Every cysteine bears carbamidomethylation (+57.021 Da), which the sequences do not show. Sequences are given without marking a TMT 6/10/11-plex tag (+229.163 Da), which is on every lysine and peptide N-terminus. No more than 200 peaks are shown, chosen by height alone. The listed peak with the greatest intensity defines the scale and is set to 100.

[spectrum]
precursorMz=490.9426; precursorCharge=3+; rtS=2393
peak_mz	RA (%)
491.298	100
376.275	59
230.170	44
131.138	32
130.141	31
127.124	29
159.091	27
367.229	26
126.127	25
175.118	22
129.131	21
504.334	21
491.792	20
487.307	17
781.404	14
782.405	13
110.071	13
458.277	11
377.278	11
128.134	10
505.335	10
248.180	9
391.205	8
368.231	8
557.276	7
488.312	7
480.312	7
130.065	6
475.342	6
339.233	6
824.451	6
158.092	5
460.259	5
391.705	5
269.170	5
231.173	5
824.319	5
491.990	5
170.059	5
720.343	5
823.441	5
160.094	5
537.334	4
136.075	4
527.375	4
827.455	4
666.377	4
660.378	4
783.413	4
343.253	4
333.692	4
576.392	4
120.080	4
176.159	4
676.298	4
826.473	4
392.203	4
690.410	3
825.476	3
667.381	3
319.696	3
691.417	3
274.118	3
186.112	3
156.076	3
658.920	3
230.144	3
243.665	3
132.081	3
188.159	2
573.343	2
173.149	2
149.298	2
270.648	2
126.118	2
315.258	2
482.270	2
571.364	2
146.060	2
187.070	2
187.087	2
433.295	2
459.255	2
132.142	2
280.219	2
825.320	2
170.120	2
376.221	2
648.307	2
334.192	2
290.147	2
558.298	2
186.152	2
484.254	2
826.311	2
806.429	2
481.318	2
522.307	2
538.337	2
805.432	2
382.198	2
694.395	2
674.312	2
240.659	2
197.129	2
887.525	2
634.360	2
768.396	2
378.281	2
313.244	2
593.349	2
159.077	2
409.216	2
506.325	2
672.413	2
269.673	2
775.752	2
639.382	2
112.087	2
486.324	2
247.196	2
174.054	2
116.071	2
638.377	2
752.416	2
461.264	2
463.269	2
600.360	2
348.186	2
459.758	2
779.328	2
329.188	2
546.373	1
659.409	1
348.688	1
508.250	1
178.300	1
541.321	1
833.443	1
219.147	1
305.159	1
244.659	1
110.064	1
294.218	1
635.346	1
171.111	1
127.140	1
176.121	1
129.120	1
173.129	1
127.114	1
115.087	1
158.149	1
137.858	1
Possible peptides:
1) HLGEDWQK | 99%
Mods: only the fixed ones | Chemical formula: C61[13C]8H105N15[15N]2O18 | Monoisotopic mass: 1469.8033 Da | Precursor mass error: +1.8 ppm | Share of listed intensity explained: 55% | Cleavages seen: 7 of 7 | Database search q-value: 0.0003 | Species: Mus musculus | Cleavage: one end was not made by the enzyme | Order not shown by the fragments: none
Peaks accounted for:
376.275: y1
230.170: intact tag
131.138: tag reporter
130.141: tag reporter
127.124: tag reporter
159.091: imm(W)
367.229: b1
126.127: tag reporter
129.131: tag reporter
504.334: y2
487.307: y2-17
781.404: b5
782.405: b5 isotope
110.071: imm(H)
377.278: y1 isotope
128.134: tag reporter
505.335: y2 isotope
391.205: b5(2+)
368.231: b1 isotope
488.312: y2-17 isotope
480.312: b2
339.233: a1
391.705: b5(2+) isotope
269.170: b3(2+)
231.173: intact tag isotope
160.094: imm(W) isotope
537.334: b3
666.377: b4
783.413: b5 2nd isotope
333.692: b4(2+)
690.410: y3
667.381: b4 isotope
126.118: tag reporter
187.070: int. GE
132.142: tag reporter isotope
334.192: b4(2+) isotope
481.318: b2 isotope
538.337: b3 isotope
805.432: y4
382.198: b5-18(2+)
240.659: b2(2+)
378.281: y1 2nd isotope
159.077: int. GE-28
269.673: b3(2+) isotope
486.324: y2-18
638.377: a4
171.111: int. LG
127.140: tag reporter

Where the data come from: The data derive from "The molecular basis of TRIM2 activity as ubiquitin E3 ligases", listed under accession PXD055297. Species listed for the study: Homo sapiens and Mus musculus. Sample conditions: method: TMT isobaric labelling, high pH reversed-phase fractionation, nanoLC-MS/MS DDA; fraction: fraction 11. The protease here was trypsin. How were the ions fragmented? By HCD.